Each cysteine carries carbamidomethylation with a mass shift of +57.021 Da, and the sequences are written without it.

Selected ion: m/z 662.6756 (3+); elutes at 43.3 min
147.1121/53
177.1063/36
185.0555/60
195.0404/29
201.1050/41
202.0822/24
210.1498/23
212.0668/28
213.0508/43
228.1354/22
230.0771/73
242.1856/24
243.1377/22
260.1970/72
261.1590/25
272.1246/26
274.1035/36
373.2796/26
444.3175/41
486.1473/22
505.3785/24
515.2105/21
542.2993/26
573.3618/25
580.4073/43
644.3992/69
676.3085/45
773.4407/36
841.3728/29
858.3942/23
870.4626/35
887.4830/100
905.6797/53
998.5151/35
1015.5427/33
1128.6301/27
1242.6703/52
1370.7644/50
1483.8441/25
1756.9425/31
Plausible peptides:
1) DNSGEIKNLQNEAEAILK	99%
Molecular formula: C83H140N24O32; Residues the ladder does not order: D1-N2, S3-E5
Explained peaks: y1 at 147.1121, y2 at 260.1970, y3 at 373.2796, y4 at 444.3175, y5 at 573.3618, y6 at 644.3992, y7 at 773.4407, y8 at 887.4830, y9 at 1015.5427, y10 at 1128.6301, y11 at 1242.6703, y12 at 1370.7644, y13 at 1483.8441, y16 at 1756.9425, b2 at 230.0771, b8 at 858.3942, y2-H2O at 242.1856, y8-NH3 at 870.4626, y9-NH3 at 998.5151, b2-H2O at 212.0668, b2-NH3 at 213.0508, b5-NH3 at 486.1473, b8-NH3 at 841.3728, a2 at 202.0822, int NL at 228.1354, int AEA at 272.1246, int SGE at 274.1035

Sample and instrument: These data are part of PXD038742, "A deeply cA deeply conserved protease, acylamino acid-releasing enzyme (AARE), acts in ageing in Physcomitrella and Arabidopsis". Sample details: organism: Physcomitrella patens. The peptides come from proteins digested with trypsin. Recorded on Q Exactive.